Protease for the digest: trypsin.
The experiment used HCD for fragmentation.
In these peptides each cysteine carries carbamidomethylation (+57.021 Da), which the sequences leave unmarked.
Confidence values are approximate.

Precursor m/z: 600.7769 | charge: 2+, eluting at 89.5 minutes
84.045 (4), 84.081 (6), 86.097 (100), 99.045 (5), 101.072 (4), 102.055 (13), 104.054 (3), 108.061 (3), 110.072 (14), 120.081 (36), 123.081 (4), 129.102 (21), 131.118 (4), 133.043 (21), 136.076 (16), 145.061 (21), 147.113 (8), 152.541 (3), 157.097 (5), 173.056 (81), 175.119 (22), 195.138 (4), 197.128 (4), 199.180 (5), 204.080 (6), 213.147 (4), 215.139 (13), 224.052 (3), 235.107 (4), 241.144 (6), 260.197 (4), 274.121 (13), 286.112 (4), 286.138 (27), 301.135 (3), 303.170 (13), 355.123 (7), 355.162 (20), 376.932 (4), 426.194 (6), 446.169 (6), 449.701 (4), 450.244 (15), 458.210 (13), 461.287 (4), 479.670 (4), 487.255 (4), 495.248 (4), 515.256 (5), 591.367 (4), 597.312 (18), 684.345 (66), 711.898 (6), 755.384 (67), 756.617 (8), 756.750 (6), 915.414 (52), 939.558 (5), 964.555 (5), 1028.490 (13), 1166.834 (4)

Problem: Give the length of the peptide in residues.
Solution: Residue count: 9.

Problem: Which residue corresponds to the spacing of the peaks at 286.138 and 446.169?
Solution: Spacing 160.031 -> cysteine (C) with carbamidomethylation, residue mass 160.031.

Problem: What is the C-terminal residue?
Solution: R = arginine.

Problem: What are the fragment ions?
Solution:
y1 +R: 175.119
y3 +FQ: 450.244
y4 +F: 597.312
y5 +S: 684.345
y6 +A: 755.384
y7 +C: 915.414
y7^2+: 458.210
y8 +L: 1028.490
b1 +(+43.01)-E: 173.056
b2 +L: 286.138
b3 +C: 446.169
y7-NH3^2+: 449.701
a1: 145.061
internal-SF: 235.107
internal-LC: 274.121
imm E-H2O: 84.045
imm L/I: 86.097
imm Q: 101.072
imm E: 102.055
imm F: 120.081
imm C(cam): 133.043

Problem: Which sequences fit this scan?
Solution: {"(+43.01)-ELCASFFQR": "almost certain, 99%"}

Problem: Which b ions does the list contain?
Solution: b1, b2 and b3.